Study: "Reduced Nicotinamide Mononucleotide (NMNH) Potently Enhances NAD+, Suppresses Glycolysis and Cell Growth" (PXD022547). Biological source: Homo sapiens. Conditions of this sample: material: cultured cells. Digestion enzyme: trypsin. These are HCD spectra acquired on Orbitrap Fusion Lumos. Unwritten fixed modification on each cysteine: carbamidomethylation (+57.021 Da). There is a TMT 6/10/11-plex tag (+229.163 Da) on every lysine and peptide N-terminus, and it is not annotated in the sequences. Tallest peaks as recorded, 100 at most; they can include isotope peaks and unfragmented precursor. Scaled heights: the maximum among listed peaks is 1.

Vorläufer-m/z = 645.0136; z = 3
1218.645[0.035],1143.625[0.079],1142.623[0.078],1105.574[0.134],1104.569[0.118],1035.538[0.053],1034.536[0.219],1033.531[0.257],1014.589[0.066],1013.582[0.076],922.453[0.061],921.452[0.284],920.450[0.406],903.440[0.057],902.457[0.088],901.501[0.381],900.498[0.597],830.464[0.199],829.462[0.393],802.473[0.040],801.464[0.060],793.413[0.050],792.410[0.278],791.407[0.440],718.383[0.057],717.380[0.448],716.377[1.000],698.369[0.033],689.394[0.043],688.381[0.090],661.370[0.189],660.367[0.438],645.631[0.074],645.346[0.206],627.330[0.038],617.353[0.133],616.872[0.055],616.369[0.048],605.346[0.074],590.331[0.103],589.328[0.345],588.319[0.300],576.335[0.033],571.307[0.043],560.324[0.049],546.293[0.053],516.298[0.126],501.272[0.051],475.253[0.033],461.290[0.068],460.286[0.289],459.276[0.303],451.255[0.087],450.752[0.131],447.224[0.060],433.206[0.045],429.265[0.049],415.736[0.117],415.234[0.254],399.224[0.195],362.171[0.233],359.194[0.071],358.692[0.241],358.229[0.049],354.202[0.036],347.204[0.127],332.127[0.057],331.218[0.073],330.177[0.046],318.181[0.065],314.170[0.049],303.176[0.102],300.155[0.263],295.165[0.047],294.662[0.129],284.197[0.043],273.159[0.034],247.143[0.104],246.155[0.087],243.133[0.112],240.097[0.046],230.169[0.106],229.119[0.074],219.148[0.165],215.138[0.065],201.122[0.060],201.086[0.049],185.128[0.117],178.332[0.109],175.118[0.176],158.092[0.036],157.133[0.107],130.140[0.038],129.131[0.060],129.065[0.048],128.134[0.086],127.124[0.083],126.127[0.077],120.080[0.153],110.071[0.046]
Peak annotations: y1 (175.118), y2 (246.155), y3 (347.204), y4 (460.286), y5 (589.328), y6 (660.367), y7 (791.407), y8 (920.450), y9 (1033.531), y10 (1104.569), b1 (331.218), b2 (459.276), b3 (588.319), b4 (716.377), b5 (829.462), b6 (900.498), b7 (1013.582), b8 (1142.623), y1-17 (158.092), y3-17 (330.177), b4-18 (698.369), a3 (560.324), a4 (688.381), a5 (801.464), internal LA-28 (157.133), internal LA (185.128), internal AE (201.086), internal LT (215.138), internal LE (243.133), internal ALE (314.170), internal EMA (332.127), intact tag (230.169), reporter (126.127), reporter (127.124), reporter (128.134), reporter (129.131), reporter (130.140), y4 iso1 (461.290), y5 iso1 (590.331), y6 iso1 (661.370), b4 iso1 (717.380), b4 iso2 (718.383), y7 iso1 (792.410), y7 iso2 (793.413), a5 iso1 (802.473), b5 iso1 (830.464), b6 iso1 (901.501), y8 iso1 (921.452), y8 iso2 (922.453), b7 iso1 (1014.589), y9 iso1 (1034.536), y9 iso2 (1035.538), y10 iso1 (1105.574), b8 iso1 (1143.625)
Putative peptide: TQEQLALEMAELTAR
Conf.: 99%
Modified residues: only the fixed ones; Calculated mass: 1932.0189 Da; Mass error: +0.0 ppm; Bonds covered: 14 of 14; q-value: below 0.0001; Source protein: Moesin (MSN, P26038); Protein positions: 413-427; Neutral mass: 1932.019 Da; Stretches of unproven order: none